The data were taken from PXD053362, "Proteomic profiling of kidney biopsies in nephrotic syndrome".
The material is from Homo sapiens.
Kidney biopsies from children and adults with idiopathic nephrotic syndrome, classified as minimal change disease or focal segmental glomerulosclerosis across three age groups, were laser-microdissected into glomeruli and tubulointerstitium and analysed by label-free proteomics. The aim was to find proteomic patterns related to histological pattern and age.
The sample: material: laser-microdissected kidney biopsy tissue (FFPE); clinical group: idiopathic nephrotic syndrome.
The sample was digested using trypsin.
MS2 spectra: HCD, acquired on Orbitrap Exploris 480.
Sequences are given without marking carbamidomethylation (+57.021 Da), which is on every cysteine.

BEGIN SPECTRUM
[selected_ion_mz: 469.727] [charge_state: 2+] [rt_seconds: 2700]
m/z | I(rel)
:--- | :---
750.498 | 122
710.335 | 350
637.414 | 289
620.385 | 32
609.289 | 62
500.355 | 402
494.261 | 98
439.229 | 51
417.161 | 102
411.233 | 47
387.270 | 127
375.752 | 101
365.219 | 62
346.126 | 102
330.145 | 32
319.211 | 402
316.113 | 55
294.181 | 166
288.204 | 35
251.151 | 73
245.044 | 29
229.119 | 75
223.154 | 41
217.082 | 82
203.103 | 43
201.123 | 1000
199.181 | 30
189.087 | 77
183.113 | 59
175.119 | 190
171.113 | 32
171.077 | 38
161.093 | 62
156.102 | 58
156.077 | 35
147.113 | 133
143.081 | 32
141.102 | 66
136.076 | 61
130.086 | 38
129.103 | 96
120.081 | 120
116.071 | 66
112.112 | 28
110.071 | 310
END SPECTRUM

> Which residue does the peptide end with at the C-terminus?
It is lysine (K).

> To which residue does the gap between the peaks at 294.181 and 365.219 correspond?
The difference is 71.038, which corresponds to alanine (A), residue mass 71.037.

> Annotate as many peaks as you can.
{"y1": 147.113, "y2": 294.181, "y3": 365.219, "y4": 494.261, "y5": 609.289, "y6": 710.335, "b2": 229.119, "y1-H2O": 129.103, "y1-NH3": 130.086, "a2": 201.123, "internal DEA": 316.113, "internal TDE": 346.126, "internal TDEA": 417.161, "immonium F": 120.081}

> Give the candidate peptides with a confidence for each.
1. DITDEAFK, probability 0.99

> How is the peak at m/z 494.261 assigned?
m/z 494.261 = y4; the last 4 residues (EAFK), charge 1+.

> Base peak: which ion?
The ion a2 gives the peak at m/z 201.123; it corresponds to the first 2 residues (DI), charge 1+, minus CO.